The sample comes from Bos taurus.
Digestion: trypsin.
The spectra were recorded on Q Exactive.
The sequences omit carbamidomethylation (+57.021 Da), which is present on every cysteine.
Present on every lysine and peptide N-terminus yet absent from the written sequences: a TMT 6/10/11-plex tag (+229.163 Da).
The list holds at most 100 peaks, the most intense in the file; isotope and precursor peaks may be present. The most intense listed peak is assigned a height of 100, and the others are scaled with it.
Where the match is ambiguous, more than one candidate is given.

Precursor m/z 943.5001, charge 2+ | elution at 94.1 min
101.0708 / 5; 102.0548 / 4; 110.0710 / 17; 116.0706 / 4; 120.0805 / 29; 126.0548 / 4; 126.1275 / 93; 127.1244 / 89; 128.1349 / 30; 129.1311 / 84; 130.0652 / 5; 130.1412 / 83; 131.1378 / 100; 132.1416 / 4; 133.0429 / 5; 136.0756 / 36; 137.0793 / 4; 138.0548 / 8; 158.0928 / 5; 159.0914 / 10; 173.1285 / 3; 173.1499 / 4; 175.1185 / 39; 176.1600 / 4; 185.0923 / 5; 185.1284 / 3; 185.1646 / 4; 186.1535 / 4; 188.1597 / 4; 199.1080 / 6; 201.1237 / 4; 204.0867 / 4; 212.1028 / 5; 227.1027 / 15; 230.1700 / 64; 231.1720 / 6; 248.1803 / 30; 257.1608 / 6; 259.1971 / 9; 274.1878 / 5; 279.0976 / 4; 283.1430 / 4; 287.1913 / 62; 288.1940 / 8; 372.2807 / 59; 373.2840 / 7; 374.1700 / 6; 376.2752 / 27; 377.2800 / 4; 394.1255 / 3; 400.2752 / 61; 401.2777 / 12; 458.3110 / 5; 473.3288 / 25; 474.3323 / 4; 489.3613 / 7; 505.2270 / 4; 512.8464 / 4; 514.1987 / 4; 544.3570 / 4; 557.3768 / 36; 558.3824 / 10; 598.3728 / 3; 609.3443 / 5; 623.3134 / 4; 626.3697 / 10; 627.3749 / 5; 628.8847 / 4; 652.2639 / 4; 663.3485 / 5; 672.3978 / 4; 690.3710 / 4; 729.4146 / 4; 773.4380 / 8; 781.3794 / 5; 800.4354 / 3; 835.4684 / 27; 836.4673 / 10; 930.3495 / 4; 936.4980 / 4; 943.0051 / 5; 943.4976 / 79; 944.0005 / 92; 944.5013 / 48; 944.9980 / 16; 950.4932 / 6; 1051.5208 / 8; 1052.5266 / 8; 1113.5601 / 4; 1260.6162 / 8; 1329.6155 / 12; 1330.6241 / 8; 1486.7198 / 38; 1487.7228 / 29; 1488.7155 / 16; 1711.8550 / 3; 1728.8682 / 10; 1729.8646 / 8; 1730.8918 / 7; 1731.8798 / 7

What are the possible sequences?
GIPEFYDYDVALVR
Confidence: 99%
Other possibilities: none close

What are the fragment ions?
imm(E) at 102.0548; imm(F) at 120.0805; tag reporter at 126.1275; tag reporter at 127.1244; tag reporter at 128.1349; tag reporter at 129.1311; tag reporter at 130.1412; tag reporter at 131.1378; tag reporter isotope at 132.1416; imm(Y) at 136.0756; imm(Y) isotope at 137.0793; y1-NH3 at 158.0928; y1 at 175.1185; internal AL at 185.1284; internal PE-CO at 199.1080; internal PE at 227.1027; intact tag at 230.1700; intact tag isotope at 231.1720; y2-NH3 at 257.1608; a1 at 259.1971; y2 at 274.1878; internal YD at 279.0976; b1 at 287.1913; b1 isotope at 288.1940; a2 at 372.2807; a2 isotope at 373.2840; internal PEF at 374.1700; internal DYD at 394.1255; b2 at 400.2752; b2 isotope at 401.2777; y4 at 458.3110; y5 at 557.3768; y5 isotope at 558.3824; a4 at 598.3728; b4 at 626.3697; b4 isotope at 627.3749; internal PEFYD at 652.2639; y6 at 672.3978; b5 at 773.4380; y7 at 835.4684; y7 isotope at 836.4673; b6 at 936.4980; precursor^2+ at 943.4976; precursor^2+ isotope at 944.0005; precursor^2+ 2nd isotope at 944.5013; precursor^2+ 3rd isotope at 944.9980; y8 at 950.4932; b7 at 1051.5208; b7 isotope at 1052.5266; y9 at 1113.5601; y10 at 1260.6162; b9 at 1329.6155; b9 isotope at 1330.6241; y12 at 1486.7198; y12 isotope at 1487.7228; y12 2nd isotope at 1488.7155; b13 at 1711.8550

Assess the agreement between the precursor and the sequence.
The expected m/z is 943.4985, making the error +1.7 ppm.

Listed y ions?
y1, y2, y4, y5, y6, y7, y8, y9, y10 and y12.

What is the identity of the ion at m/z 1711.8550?
Ion b13 is the peak at m/z 1711.8550: the first 13 residues (GIPEFYDYDVALV), charge 1+.

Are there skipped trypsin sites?
There are none.